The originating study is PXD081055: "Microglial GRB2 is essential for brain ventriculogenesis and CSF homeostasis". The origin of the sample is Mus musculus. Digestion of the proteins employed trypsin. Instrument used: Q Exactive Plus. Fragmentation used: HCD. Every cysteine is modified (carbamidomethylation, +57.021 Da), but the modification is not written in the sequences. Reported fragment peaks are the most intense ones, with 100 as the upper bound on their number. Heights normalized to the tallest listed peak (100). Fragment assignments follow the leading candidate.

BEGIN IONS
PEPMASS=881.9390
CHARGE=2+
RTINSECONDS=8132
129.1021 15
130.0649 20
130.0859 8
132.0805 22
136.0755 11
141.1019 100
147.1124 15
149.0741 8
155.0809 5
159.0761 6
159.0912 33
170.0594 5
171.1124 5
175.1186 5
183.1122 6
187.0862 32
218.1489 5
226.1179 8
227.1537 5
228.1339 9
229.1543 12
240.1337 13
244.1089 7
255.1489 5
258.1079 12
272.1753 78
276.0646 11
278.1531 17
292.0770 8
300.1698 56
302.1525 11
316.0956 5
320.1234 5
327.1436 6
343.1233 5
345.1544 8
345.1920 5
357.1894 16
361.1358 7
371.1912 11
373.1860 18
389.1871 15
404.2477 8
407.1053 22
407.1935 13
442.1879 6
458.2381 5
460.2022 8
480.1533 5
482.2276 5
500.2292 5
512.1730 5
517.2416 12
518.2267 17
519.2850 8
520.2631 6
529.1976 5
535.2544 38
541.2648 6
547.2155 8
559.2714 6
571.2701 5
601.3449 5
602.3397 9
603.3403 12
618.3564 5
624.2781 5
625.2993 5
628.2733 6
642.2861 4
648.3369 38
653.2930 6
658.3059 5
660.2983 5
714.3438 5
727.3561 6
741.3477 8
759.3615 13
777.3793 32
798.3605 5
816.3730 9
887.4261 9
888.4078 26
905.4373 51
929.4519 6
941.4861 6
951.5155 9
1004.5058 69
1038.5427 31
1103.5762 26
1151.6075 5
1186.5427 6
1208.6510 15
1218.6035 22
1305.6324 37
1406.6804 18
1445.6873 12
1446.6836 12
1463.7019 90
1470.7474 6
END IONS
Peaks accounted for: 147.11: y1; 278.15: y2; 407.19: y3; 535.25: y4; 648.34: y5; 777.38: y6; 905.44: y7; 1004.51: y8; 1103.58: y9; 1218.60: y10; 1305.63: y11; 1406.68: y12; 1463.70: y13; 300.17: b2; 357.19: b3; 458.24: b4; 660.30: b6; 759.36: b7; 129.10: y1-H2O; 130.09: y1-NH3; 389.19: y3-H2O; 517.24: y4-H2O; 518.23: y4-NH3; 887.43: y7-H2O; 888.41: y7-NH3; 1445.69: y13-H2O; 1446.68: y13-NH3; 642.29: b6-H2O; 741.35: b7-H2O; 272.18: a2; 159.08: int GT; 228.13: int VQ; 244.11: int WG; 258.11: int QE; 327.14: int WGT-H2O; 345.15: int WGT; 361.14: int GTSD; 371.19: int QEI; 159.09: immonium W
Proposed sequence: LWGTSDVVQEIQEMK
Probability correct: 0.99
Competing matches: -
PTMs: none
Matched intensity: 59%
Bond coverage: 13 of 14
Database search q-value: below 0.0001
Source protein: Solute carrier family 2, facilitated glucose transporter member 3 (Slc2a3, P32037)
Species: Mus musculus
Measured neutral mass: 1761.863 Da